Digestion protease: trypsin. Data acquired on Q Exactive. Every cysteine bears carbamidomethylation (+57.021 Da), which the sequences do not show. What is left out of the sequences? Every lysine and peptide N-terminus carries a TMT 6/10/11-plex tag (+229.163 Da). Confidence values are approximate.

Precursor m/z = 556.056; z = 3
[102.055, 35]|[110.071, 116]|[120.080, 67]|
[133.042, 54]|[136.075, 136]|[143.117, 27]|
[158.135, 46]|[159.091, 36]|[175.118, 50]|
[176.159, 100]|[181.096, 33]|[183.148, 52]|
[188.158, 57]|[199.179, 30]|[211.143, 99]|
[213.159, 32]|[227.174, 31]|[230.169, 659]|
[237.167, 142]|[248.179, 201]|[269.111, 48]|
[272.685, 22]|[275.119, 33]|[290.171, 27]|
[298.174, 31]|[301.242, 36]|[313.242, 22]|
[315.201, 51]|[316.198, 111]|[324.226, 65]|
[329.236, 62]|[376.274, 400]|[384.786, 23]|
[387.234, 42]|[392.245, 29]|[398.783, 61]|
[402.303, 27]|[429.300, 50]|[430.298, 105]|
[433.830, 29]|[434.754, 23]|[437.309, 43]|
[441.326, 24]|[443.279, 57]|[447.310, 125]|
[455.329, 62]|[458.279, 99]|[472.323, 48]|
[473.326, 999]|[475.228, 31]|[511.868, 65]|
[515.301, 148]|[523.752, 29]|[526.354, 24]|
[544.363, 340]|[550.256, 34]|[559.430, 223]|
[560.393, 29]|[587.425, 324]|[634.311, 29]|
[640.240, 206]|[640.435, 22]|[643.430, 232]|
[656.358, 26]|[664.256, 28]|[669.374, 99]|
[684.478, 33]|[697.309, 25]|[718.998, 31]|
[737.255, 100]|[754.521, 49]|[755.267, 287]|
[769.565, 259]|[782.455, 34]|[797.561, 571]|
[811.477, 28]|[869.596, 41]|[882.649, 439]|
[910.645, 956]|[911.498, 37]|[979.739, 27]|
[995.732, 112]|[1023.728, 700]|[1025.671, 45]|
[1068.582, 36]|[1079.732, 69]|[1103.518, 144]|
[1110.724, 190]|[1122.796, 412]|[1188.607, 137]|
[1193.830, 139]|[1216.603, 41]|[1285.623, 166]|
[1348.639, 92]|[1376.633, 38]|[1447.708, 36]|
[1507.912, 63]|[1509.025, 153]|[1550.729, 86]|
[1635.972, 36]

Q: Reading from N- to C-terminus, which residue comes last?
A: Lysine, K.

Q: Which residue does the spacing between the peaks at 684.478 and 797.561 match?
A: The gap equals 113.083 and corresponds to leucine or isoleucine (L/I), which has a residue mass of 113.084.

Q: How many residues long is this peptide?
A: A total of 9 residues.

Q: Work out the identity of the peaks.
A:
376.274 y1
473.326 y2
237.167 y2²⁺
544.363 y3
272.685 y3²⁺
643.430 y4
869.596 y6
1079.732 y8
587.425 b1
684.478 b2
797.561 b3
910.645 b4
1023.728 b5
1122.796 b6
1193.830 b7
526.354 y3-H2O
447.310 b4-NH3²⁺
559.430 a1
769.565 a3
882.649 a4
995.732 a5
183.148 int(PL-CO)
199.179 int(LI-CO)
211.143 int(PL)
213.159 int(IV)
227.174 int(LI)
324.226 int(PLI)
437.309 int(PLII)
230.169 tag ion

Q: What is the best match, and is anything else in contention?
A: KPLIIVAPK
Confidence: 99%

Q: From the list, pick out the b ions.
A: b1, b2, b3, b4, b5, b6 and b7.

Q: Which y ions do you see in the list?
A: y1, y2, y3, y4, y6 and y8.

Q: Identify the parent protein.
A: Transketolase-like pyrimidine-binding domain-containing protein (NEMVEDRAFT_v1g183837, A7RZQ9), residues 216 to 224.